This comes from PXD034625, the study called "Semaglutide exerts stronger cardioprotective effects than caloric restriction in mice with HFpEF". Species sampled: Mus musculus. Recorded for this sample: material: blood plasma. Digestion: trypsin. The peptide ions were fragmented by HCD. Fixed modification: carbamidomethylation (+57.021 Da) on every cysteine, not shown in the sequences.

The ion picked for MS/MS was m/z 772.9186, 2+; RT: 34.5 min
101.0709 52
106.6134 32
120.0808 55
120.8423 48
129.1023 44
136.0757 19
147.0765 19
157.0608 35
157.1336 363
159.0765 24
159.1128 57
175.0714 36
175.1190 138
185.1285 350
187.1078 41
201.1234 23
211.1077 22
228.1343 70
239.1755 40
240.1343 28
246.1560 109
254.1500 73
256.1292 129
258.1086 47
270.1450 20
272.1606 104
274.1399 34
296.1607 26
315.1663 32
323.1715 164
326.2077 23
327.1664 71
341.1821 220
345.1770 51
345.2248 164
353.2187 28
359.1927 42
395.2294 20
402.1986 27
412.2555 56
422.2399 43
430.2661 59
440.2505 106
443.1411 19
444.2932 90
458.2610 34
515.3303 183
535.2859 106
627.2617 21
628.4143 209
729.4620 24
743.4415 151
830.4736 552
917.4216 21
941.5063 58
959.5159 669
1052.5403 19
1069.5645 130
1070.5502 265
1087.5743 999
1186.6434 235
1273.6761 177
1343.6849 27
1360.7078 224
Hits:
* ALSSVQESDIAVVAR 0.99
Error: +1.3 ppm
Share of listed intensity explained: 88%
Bond coverage: 13 of 14
Protein: Apolipoprotein C-III (Apoc3, P33622)
Residues: 46-60
Species: Mus musculus
Termini: one end was not made by the enzyme
Order taken from the database: A1-L2
Fragment matches: 1087.5743 is y10, 959.5159 is y9, 830.4736 is y8, 157.1336 is a2, 185.1285 is b2, 1070.5502 is y10-NH3, 1186.6434 is y11, 1360.7078 is y13, 341.1821 is b4-H2O, 628.4143 is y6, 515.3303 is y5, 1273.6761 is y12, 345.2248 is y3, 743.4415 is y7, 175.1190 is y1, 1069.5645 is y10-H2O, 256.1292 is internal-SSV-H2O, 246.1560 is y2, 440.2505 is b5-H2O, 535.2859 is y10-H2O++, 272.1606 is b3, 444.2932 is y4, 254.1500 is b3-H2O, 228.1343 is internal-VQ, 430.2661 is a5, 941.5063 is y9-H2O, 159.1128 is internal-SV-CO, 101.0709 is Q immonium, 258.1086 is internal-QE, 359.1927 is b4, 187.1078 is internal-SV, 175.0714 is internal-SS, 157.0608 is internal-SS-H2O, 458.2610 is b5, 274.1399 is internal-SSV, 315.1663 is internal-SVQ, 402.1986 is internal-SSVQ, 1343.6849 is y13-NH3, 201.1234 is internal-LS, 917.4216 is b9, 147.0765 is internal-SS-CO